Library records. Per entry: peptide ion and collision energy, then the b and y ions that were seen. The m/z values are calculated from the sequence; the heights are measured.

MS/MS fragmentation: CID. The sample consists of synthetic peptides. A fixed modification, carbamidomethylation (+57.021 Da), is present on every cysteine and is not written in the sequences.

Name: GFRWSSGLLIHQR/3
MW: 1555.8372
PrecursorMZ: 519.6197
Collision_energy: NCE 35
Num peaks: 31
175.12 4 y1
181.10 1 b3^2
220.62 18 y3^2
277.16 17 y4^2
303.18 20 y2
333.71 21 y5^2
361.20 3 b3
389.69 3 b7^2
390.25 4 y6^2
418.76 4 y7^2
440.24 100 y3
446.23 8 b8^2
462.27 3 y8^2
502.77 31 b9^2
505.79 6 y9^2
547.28 2 b4
553.32 77 y4
559.31 6 b10^2
598.83 4 y10^2
627.84 26 b11^2
634.31 5 b5
666.40 48 y5
691.87 10 b12^2
721.34 3 b6
750.42 3 y12^2
778.36 14 b7
779.49 9 y6
836.51 2 y7
891.45 41 b8
1004.53 28 b9
1117.62 6 b10

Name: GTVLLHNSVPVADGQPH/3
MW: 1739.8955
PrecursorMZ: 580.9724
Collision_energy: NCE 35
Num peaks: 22
253.13 2 y2
410.70 100 y8^2
411.73 44 b8^2
438.21 9 y4
460.24 1 y9^2
461.26 17 b9^2
509.79 3 b10^2
553.24 13 y5
559.32 6 b11^2
594.84 2 b12^2
624.27 13 y6
652.35 6 b13^2
680.86 2 b14^2
685.84 1 y13^2
723.34 3 y7
742.39 1 y14^2
744.89 2 b15^2
793.42 3 b16^2
820.39 44 y8
822.45 5 b8
842.44 1 y16^2
921.52 48 b9

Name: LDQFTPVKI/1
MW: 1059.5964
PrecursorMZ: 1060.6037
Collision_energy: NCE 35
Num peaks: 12
357.18 3 b3
359.27 3 y3
456.32 100 y4
504.25 4 b4
557.37 26 y5
605.29 15 b5
702.35 6 b6
704.43 10 y6
801.41 25 b7
832.49 76 y7
929.51 19 b8
947.52 37 y8